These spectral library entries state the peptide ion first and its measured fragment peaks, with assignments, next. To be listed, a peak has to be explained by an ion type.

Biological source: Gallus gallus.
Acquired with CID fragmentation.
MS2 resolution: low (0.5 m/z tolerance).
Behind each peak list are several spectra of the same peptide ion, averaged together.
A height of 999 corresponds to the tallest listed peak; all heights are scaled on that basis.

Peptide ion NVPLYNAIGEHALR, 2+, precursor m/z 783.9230
496.40 30 y(4)
625.40 14 y(5)
677.60 999 y(12)++
682.40 85 y(6)
866.50 24 y(8)
980.50 46 y(9)
981.60 16 y(9) M+1
1143.60 33 y(10)
1144.60 15 y(10) M+1
1353.70 79 y(12)
1354.70 43 y(12) M+1
How sure: 0.99

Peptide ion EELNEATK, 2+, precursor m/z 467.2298
147.10 83 y(1)
241.10 132 b(2)-H2O
248.20 175 y(2)
319.30 295 y(3)
338.30 165 y(6)++
354.10 192 b(3)-H2O
448.30 416 y(4)
458.30 999 prec-H2O++
545.30 164 y(5)-NH3
562.30 467 y(5)
563.40 44 y(5) M+1
597.30 294 b(5)-H2O
668.20 145 b(6)-H2O
669.20 23 b(6)-H2O M+1
675.40 184 y(6)
676.40 22 y(6) M+1
How sure: 0.99

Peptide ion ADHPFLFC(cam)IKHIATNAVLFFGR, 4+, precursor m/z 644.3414
362.30 60 y(3)-NH3
379.30 371 y(3)
380.40 68 y(3) M+1
526.40 999 y(4)
527.40 371 y(4) M+1
589.60 99 b(15)+++
613.30 750 b(16)+++
621.50 111 y(5)-H2O
622.50 149 y(5)-NH3
639.50 441 y(5)
683.90 358 b(11)++ or b(18)+++
738.50 249 y(6)
739.60 77 y(6) M+1
740.60 84 b(12)++
776.00 225 b(13)++
809.50 62 y(7)
919.10 488 b(16)++
968.80 650 b(17)++
1025.30 170 b(18)++
How sure: 0.99